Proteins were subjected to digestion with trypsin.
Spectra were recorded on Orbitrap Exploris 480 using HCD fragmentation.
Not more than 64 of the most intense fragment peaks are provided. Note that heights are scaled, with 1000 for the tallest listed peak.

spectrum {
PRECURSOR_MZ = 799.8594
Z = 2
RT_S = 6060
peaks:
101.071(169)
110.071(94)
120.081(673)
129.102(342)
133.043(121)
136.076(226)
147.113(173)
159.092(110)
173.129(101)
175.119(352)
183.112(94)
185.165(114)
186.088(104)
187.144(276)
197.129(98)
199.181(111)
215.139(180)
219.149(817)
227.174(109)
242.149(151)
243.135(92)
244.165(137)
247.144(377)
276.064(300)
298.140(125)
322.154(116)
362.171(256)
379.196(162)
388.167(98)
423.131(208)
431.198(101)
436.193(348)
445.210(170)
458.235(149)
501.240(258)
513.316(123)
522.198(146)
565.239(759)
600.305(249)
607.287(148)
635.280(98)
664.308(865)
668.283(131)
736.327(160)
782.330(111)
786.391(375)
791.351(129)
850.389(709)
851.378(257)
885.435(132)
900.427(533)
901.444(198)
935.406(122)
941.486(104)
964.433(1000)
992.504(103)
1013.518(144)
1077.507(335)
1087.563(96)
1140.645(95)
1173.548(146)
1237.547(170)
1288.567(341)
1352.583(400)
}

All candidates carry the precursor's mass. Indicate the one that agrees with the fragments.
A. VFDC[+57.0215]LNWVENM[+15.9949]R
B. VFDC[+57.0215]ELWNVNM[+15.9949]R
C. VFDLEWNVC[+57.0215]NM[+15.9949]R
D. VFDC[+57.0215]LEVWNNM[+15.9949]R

VFDC[+57.0215]LNWVENM[+15.9949]R, choice A. The b and y ion matches total 15 for A, 9 for B, 7 for C and 12 for D.

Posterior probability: 99%
Labelled peaks: 964.433 y7; 664.308 y5; 219.149 a2; 565.239 y4; 850.389 y6; 120.081 F immonium; 900.427 y7-CH4SO; 1352.583 y10; 247.144 b2; 786.391 y6-CH4SO; 175.119 y1; 436.193 y3; 1288.567 y10-CH4SO; 1077.507 y8; 276.064 DC[+57.0215] internal; 501.240 y4-CH4SO; 362.171 b3; 600.305 y5-CH4SO; 423.131 FDC[+57.0215] internal; 1237.547 y9; 607.287 a5; 522.198 b4; 1173.548 y9-CH4SO; 1013.518 y8-CH4SO; 668.283 y10-NH3 2+; 791.351 precursor-NH3 2+; 935.406 b7; 133.043 C(cam) immonium; 322.154 y2; 159.092 W immonium; 635.280 b5; 388.167 C[+57.0215]LN internal